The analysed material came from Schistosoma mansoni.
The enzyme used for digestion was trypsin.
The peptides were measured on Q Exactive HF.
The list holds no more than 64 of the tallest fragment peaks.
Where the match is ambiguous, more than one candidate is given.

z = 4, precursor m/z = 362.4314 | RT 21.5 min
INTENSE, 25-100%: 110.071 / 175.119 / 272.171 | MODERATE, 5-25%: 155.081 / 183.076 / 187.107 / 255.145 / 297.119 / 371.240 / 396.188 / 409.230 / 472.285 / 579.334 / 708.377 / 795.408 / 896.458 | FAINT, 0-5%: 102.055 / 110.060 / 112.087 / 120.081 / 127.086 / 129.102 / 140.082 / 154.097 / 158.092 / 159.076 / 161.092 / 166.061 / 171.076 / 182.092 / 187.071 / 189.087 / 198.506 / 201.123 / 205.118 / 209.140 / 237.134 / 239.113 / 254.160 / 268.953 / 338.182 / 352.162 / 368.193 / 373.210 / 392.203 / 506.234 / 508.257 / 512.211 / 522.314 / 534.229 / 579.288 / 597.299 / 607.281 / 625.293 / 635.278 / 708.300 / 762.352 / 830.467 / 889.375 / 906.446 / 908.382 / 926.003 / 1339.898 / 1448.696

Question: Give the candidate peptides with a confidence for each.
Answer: QADVHTSEGLHPR, very high

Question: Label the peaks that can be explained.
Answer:
- 102.06: E immonium
- 110.07: H immonium
- 112.09: R-NH3 immonium
- 158.09: y1-NH3
- 159.08: int AD-CO
- 161.09: int TS-CO
- 171.08: int TS-H2O
- 175.12: y1
- 182.09: b2-H2O
- 183.08: b2-NH3
- 187.07: int AD
- 189.09: int TS
- 205.12: y3²⁺
- 209.14: int VH-CO
- 237.13: int VH
- 239.11: int HT
- 254.16: y2-H2O
- 255.15: y2-NH3
- 272.17: y2
- 297.12: b3-H2O
- 338.18: int VHT
- 352.16: int DVH
- 392.20: y3-NH3
- 396.19: b4-H2O
- 409.23: y3
- 508.26: y9-H2O²⁺
- 522.31: y4
- 534.23: b5-NH3
- 579.33: y5
- 635.28: b6-NH3
- 708.38: y6
- 795.41: y7
- 896.46: y8

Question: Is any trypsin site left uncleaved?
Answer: The peptide contains none.

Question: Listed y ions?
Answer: y1, y2, y3, y4, y5, y6, y7 and y8.

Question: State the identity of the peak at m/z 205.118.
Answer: What appears at m/z 205.118 is y3²⁺, namely the last 3 residues (HPR), charge 2+.